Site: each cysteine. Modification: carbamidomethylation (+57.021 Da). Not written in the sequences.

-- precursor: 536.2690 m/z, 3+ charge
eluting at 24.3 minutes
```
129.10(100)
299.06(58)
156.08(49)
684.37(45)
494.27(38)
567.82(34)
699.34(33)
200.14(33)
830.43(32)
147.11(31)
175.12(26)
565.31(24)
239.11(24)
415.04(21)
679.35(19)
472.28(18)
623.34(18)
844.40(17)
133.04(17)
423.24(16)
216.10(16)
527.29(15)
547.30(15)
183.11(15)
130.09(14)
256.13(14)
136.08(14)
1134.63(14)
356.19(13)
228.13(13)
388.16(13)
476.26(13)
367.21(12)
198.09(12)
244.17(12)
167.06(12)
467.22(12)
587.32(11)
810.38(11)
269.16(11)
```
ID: HTALAANTQSQQSIH
Chance of being right: 99%
Lower-ranked matches: -
Calculated mass: 1605.7859 Da | Error: -0.5 ppm | Bond coverage: 9 of 14 | Protein: WD repeat-containing protein 7 (Wdr7, Q920I9) | Protein positions: 1280-1294 | Specificity: one end was not made by the enzyme | Order not shown by the fragments: H1-T2, A3-L4, T8-Q9, S10-Q12
Ion assignments: y1 = 156.08, b2 = 239.11, y2 = 269.16, y3 = 356.19, b4 = 423.24, y4-NH3 = 467.22, b5-H2O = 476.26, b5 = 494.27, b6-H2O = 547.30, b6 = 565.31, b7 = 679.35, y6 = 699.34, y7-NH3 = 810.38

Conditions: organism=Mus musculus. Proteins were cut into peptides with trypsin. Fragment spectra were generated by HCD and measured on Q Exactive Plus.